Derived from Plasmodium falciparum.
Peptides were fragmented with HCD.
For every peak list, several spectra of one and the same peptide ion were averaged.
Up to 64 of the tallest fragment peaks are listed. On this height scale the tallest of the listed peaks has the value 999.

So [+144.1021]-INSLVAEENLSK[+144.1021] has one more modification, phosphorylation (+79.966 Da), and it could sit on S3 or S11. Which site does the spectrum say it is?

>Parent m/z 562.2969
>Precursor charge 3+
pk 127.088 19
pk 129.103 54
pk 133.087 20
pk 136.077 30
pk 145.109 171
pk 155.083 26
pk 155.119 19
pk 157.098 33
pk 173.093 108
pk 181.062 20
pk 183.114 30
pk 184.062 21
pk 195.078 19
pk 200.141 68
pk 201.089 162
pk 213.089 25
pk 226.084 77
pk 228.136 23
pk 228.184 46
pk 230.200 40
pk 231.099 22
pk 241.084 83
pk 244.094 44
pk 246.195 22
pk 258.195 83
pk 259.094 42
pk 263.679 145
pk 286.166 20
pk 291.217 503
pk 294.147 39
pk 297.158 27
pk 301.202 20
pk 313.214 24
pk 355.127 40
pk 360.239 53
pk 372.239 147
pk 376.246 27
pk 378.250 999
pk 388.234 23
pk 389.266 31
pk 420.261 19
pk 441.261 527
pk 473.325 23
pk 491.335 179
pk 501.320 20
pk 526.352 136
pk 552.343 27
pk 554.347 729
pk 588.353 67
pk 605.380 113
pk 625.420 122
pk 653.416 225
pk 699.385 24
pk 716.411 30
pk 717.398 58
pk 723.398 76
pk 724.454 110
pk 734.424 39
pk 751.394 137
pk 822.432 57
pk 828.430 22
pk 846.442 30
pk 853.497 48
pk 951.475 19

Site assignment: S3 ([+144.1021]-INS[+79.9663]LVAEENLSK[+144.1021]). When tested against y(2) at 378.250, y(3) at 491.335 and b(5) at 751.394, the placement at S3 holds and the placement at S11 does not.

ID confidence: 0.99
Assignments: 145.11: whole tag, 173.09: int AE-CO, 200.14: int NL-CO, 201.09: int AE, 226.08: int EN-H2O, 228.14: int NL, 230.20: a(1), 231.10: int EE-CO, 241.08: int EE-H2O, 244.09: int EN, 258.20: b(1), 259.09: int EE, 291.22: y(1), 360.24: y(2)-H2O, 372.24: b(2), 378.25: y(2), 441.26: b(3)-H3PO4, 473.33: y(3)-H2O, 491.34: y(3), 554.35: b(4)-H3PO4, 588.35: y(4)-NH3, 605.38: y(4), 653.42: b(5)-H3PO4, 716.41: y(5)-H2O, 717.40: y(5)-NH3, 723.40: a(5), 724.45: b(6)-H3PO4, 734.42: y(5), 751.39: b(5), 822.43: b(6), 846.44: y(6)-NH3, 853.50: b(7)-H3PO4, 951.48: b(7)